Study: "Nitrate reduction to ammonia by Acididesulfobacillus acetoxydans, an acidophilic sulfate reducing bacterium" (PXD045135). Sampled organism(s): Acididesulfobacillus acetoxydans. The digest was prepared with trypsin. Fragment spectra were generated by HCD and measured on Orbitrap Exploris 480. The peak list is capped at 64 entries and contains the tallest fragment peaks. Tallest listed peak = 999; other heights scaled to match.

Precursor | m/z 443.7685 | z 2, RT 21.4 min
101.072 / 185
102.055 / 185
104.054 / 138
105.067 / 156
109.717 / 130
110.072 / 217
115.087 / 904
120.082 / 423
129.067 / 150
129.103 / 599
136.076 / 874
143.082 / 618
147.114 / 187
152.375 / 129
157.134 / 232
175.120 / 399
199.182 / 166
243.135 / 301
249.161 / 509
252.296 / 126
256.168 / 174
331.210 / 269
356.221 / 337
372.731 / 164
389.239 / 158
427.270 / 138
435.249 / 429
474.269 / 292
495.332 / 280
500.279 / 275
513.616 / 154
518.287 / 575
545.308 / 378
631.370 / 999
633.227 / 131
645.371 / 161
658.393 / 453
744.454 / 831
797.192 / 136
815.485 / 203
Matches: {"AALLELEK": "99%"}
PTMs: none | Elemental formula: C40H71N9O13 | Calculated mass: 885.5171 Da | Matched intensity: 53% | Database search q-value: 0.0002 | Protein: Methylated-DNA--protein-cysteine methyltransferase (DEACI_1070, A0A8S0XVN8) | Residues: 383-390 | Precursor neutral mass: 885.522 Da
Fragment annotation: 102.06 is imm E; 115.09 is a2; 129.10 is y1-H2O; 143.08 is b2; 147.11 is y1; 243.14 is int. LE; 256.17 is b3; 356.22 is int. LLE; 372.73 is y6^2; 389.24 is y3; 435.25 is prec-NH3^2; 500.28 is y4-H2O; 518.29 is y4; 631.37 is y5; 744.45 is y6; 815.49 is y7